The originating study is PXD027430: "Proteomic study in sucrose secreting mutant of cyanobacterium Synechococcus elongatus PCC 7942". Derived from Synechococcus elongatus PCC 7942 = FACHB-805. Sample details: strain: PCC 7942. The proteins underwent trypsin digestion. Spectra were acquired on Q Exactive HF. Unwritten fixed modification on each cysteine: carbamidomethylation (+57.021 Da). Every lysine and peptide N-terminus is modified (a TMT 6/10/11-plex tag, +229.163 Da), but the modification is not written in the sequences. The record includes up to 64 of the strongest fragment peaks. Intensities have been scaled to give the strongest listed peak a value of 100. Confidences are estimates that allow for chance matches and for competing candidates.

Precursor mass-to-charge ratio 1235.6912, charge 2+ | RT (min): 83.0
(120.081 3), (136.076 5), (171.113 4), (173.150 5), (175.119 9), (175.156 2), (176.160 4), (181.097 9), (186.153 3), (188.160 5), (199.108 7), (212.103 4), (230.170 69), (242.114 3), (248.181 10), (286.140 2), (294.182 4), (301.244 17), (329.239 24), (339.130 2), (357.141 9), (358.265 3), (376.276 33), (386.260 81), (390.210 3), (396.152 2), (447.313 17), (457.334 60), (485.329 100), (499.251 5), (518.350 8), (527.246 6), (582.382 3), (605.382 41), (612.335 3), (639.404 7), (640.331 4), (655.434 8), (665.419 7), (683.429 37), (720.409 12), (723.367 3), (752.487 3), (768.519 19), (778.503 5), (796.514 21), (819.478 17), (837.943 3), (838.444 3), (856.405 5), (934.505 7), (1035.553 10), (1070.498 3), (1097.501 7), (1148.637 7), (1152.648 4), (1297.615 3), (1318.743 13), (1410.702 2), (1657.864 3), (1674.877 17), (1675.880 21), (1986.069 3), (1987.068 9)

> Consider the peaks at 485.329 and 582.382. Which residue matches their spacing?
Delta = 97.053; match: proline (P) (residue mass 97.053).

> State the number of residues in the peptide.
Its length is 21 residues.

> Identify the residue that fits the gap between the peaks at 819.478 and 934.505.
A residue mass of 115.027, that of aspartate (D), matches the observed gap of 115.027.

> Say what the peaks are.
376.276 → y1 +K
447.313 → y2 +A
518.350 → y3 +A
605.382 → y4 +S
720.409 → y5 +D
819.478 → y6 +V
934.505 → y7 +D
1035.553 → y8 +T
1148.637 → y9 +L
1318.743 → y11 +GL
1674.877 → y15
837.943 → y15(2+)
1986.069 → y18 +PTI
329.239 → b1 +V
386.260 → b2 +G
485.329 → b3 +V
582.382 → b4 +P
683.429 → b5 +T
796.514 → b6 +I
1152.648 → b10
1657.864 → y15-17
665.419 → b5-18
778.503 → b6-18
301.244 → a1
358.265 → a2
457.334 → a3
655.434 → a5
768.519 → a6
171.113 → int GL
181.097 → int PT-18
199.108 → int PT
242.114 → int PGS
286.140 → int DGL
357.141 → int PGSD
527.246 → int PGSDGL
230.170 → intact tag
838.444 → y15(2+)+i
1675.880 → y15+i

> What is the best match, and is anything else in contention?
VGVPTIPGSDGLLTDVDSAAK
Confidence: secure, 99%